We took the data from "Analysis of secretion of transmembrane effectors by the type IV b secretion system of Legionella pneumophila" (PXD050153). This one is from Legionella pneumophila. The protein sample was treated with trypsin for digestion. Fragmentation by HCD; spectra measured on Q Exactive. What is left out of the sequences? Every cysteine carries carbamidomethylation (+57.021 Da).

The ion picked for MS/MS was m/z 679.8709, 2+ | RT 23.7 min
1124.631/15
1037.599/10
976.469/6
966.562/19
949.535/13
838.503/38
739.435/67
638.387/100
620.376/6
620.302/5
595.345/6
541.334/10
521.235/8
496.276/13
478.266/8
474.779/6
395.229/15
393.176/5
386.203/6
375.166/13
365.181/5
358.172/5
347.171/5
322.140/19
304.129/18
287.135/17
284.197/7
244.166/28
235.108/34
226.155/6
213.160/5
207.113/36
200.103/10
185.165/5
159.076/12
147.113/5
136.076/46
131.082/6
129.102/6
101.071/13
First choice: YASAQVTPPSLPK (confident)
Modifications: none
Theoretical neutral mass: 1357.7242 Da
Error: +2.3 ppm
Explained intensity: 92%
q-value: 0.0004
Peak identities: y6 638.387, y7 739.435, imm. Y 136.076, y8 838.503, a2 207.113, b2 235.108, y2 244.166, b3 322.140, y9 966.562, b3-H2O 304.129, internal SAQ 287.135, internal VTPP 395.229, y11 1124.631, b4-H2O 375.166, imm. Q 101.071, y9-NH3 949.535, internal AS 159.076, y5 541.334, internal AQ 200.103, y10 1037.599, b5 521.235, y9-H2O^2 474.779, y6-H2O 620.376, internal AS-CO 131.082, y1-H2O 129.102, y2-H2O 226.155, internal SAQV 386.203, b6 620.302, y1 147.113, b4 393.176, a4 365.181, internal ASAQ 358.172